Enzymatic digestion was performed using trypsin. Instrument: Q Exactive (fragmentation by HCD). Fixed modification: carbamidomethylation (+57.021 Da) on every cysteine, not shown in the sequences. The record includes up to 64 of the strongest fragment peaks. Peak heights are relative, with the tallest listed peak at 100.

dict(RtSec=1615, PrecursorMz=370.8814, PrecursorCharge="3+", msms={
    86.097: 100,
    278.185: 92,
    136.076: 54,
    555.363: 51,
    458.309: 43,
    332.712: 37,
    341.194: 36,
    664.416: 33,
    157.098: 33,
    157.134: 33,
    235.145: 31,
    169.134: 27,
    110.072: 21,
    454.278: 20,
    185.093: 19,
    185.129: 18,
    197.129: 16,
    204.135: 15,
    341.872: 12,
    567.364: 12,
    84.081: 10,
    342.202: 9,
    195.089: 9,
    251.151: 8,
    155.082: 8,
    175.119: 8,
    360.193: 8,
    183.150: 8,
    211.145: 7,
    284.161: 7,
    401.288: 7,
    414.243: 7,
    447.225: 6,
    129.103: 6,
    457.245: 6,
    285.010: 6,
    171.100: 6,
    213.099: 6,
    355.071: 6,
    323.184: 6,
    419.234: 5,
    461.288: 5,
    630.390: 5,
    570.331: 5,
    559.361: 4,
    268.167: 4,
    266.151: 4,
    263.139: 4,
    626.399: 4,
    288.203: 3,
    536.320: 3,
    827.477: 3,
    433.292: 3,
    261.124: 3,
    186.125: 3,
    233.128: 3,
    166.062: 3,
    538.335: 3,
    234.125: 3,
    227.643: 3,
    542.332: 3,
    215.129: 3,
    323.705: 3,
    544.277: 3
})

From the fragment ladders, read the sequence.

Since the precursor at m/z 370.8814 has charge 3+, its neutral mass is 1109.622 Da.

With water plus a proton (19.018) as the starting point, the y ladder from the C-terminus reads:
y2 204.135: +185.117 = perhaps G + K (order unknown)
y3 341.194: +137.059 = H
y4 454.278: +113.084 = L/I
y5 567.364: +113.086 = L/I
y6 664.416: +97.052 = P
y7 827.477: +163.061 = Y
Remainder from the last y ion to MH+: 283.15 = an open gap

b series from the N-terminal end, starting value H+ (1.007):
b2 185.093: +184.086 = perhaps P + S (order unknown)
b3 284.161: +99.068 = V
b4 447.225: +163.064 = Y
b5 544.277: +97.052 = P

Partial sequence: [184.086 Da]VYPLLH[185.117 Da]. I and L are not distinguished.

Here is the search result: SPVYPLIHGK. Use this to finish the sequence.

184.086: SP, 184.085 by calculation
185.117: GK, 185.116 by calculation
Its calculated mass is 1109.623 Da, and the precursor gives 1109.622.

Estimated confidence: 99%
Peak labels: 84.081 imm(K-17), 86.097 imm(L/I), 110.072 imm(H), 129.103 y1-18, 136.076 imm(Y), 157.098 a2, 169.134 internal PV-28, 171.100 y3^2, 183.150 internal PL-28, 185.093 b2, 186.125 y2-18, 195.089 internal HG, 197.129 internal PV, 204.135 y2, 211.145 internal PL, 227.643 y4^2, 233.128 internal YP-28, 235.145 internal VY-28, 251.151 internal IH, 261.124 internal YP, 263.139 internal VY, 266.151 b3-18, 284.161 b3, 323.184 y3-18, 332.712 y6^2, 341.194 y3, 341.872 y9^3, 360.193 internal PVY, 414.243 y7^2, 447.225 b4, 454.278 y4, 457.245 internal PVYP, 461.288 internal PLIH, 544.277 b5, 567.364 y5, 570.331 internal PVYPL, 664.416 y6, 827.477 y7